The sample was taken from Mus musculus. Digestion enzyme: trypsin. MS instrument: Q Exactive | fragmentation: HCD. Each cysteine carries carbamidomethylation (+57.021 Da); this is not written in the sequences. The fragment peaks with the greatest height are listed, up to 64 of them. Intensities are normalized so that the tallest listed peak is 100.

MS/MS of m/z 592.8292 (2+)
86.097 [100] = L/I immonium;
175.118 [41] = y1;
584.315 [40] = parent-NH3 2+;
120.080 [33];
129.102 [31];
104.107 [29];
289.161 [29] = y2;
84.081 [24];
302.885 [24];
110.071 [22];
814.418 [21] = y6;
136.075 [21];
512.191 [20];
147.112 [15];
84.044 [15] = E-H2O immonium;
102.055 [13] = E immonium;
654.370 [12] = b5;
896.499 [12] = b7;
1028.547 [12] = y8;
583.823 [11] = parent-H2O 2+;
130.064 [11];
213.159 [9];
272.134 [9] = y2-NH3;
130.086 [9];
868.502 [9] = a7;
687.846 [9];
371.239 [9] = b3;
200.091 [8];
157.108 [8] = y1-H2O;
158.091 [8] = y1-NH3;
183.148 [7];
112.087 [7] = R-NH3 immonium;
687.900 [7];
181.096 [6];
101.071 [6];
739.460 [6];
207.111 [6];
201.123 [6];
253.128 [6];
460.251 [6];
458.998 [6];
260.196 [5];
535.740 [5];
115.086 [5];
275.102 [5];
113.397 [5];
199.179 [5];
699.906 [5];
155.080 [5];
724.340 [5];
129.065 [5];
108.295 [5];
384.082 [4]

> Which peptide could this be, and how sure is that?
RTIPWLENR (very high, 99%)

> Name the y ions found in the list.
y1, y2, y6 and y8.